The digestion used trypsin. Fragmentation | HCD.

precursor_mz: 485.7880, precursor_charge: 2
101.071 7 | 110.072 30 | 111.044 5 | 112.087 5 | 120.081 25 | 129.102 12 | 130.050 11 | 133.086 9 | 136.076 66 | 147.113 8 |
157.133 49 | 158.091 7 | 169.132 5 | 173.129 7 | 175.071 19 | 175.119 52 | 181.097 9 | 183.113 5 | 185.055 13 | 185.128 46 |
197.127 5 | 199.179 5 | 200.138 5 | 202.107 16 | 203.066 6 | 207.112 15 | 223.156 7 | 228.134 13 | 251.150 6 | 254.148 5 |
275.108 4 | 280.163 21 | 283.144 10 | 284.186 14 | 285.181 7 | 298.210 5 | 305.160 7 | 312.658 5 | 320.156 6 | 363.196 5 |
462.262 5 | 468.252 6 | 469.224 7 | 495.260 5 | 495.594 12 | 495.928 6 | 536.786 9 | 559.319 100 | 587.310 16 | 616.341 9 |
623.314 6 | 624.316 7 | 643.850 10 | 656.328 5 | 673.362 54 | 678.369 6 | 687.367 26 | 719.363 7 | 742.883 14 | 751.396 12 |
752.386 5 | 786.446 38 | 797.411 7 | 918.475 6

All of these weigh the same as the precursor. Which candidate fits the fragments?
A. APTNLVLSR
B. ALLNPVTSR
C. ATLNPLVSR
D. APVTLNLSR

ALLNPVTSR, option B.

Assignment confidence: very high, 99%
Matched peaks: 112.087 imm(R-NH3), 157.133 a2, 158.091 y1-NH3, 169.132 internal PV-CO, 175.119 y1, 185.128 b2, 197.127 internal PV, 200.138 internal LN-CO, 228.134 internal LN, 280.163 y5^2, 298.210 b3, 363.196 y3, 462.262 y4, 559.319 y5, 673.362 y6, 786.446 y7